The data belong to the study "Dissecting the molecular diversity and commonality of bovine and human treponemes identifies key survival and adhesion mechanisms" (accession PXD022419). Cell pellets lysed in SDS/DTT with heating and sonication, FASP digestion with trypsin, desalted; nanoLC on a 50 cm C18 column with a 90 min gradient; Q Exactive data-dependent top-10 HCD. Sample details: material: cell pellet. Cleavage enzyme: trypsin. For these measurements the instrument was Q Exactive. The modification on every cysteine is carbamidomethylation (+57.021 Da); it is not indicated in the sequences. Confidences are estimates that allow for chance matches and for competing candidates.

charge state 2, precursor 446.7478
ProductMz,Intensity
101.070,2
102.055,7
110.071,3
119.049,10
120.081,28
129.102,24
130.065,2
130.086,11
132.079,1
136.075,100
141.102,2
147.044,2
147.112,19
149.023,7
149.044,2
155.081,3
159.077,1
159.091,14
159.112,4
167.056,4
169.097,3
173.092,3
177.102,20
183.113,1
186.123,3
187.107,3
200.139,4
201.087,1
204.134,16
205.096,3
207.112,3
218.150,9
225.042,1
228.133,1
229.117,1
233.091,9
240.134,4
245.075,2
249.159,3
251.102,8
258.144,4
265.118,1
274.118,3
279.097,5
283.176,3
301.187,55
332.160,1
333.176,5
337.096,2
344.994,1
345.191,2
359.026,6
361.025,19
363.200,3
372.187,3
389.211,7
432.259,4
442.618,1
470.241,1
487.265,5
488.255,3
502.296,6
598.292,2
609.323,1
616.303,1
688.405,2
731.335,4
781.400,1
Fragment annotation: y1 at 147.112 | y3 at 389.211 | y4 at 502.296 | y5(2+) at 301.187 | b2 at 205.096 | y1-H2O at 129.102 | y1-NH3 at 130.086 | y2-NH3 at 258.144 | y3-NH3 at 372.187 | b3-H2O at 274.118 | a2 at 177.102 | Q immonium at 101.070 | F immonium at 120.081
Best candidate: GFSVINQK, high
Modifications: none
Theoretical neutral mass: 891.4814 Da
Precursor error: -0.4 ppm
Backbone bonds with an ion: 5 of 7
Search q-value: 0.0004
Protein match: CTP synthase (pyrG, A0AA87NRH1)
Protein positions: 34-41
Precursor neutral mass: 891.481 Da